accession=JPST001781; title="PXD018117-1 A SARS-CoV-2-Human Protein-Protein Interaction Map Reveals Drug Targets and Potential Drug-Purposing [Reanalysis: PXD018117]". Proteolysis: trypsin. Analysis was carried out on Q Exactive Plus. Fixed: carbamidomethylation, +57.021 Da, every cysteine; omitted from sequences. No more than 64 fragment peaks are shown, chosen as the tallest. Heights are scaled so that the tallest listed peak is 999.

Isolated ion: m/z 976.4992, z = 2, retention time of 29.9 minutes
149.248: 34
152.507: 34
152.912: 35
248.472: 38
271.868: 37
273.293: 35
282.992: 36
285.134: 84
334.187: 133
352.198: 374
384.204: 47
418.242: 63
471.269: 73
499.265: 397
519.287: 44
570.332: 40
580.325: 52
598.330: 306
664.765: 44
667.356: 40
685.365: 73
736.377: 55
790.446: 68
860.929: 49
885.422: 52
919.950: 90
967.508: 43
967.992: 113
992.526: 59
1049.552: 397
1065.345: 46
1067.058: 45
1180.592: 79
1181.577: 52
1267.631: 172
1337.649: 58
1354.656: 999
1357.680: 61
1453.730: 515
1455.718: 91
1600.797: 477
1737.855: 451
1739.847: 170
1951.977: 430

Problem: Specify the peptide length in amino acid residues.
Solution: 19 residues in total.

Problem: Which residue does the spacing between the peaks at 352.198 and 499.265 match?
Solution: A residue mass of 147.068, that of phenylalanine (F), matches the observed gap of 147.067.

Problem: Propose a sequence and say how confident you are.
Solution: ITHFVSSMGTTGTITGVSR
Assignment confidence: 99%
Runners-up: nothing close

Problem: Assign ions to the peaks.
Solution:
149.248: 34 ?
152.507: 34 ?
152.912: 35 ?
248.472: 38 ?
271.868: 37 ?
273.293: 35 ?
282.992: 36 ?
285.134: 84 int HF
334.187: 133 b3-H2O
352.198: 374 b3
384.204: 47 int HFV
418.242: 63 y4
471.269: 73 a4
499.265: 397 b4
519.287: 44 y5
570.332: 40 ?
580.325: 52 b5-H2O
598.330: 306 b5
664.765: 44 ?
667.356: 40 b6-H2O
685.365: 73 b6
736.377: 55 ?
790.446: 68 y8
860.929: 49 y17-NH3++
885.422: 52 b8-H2O
919.950: 90 y18++
967.508: 43 prec-H2O++
967.992: 113 prec-NH3++
992.526: 59 y10
1049.552: 397 y11
1065.345: 46 ?
1067.058: 45 ?
1180.592: 79 y12
1181.577: 52 ?
1267.631: 172 y13
1337.649: 58 y14-NH3
1354.656: 999 y14
1357.680: 61 ?
1453.730: 515 y15
1455.718: 91 ?
1600.797: 477 y16
1737.855: 451 y17
1739.847: 170 ?
1951.977: 430 prec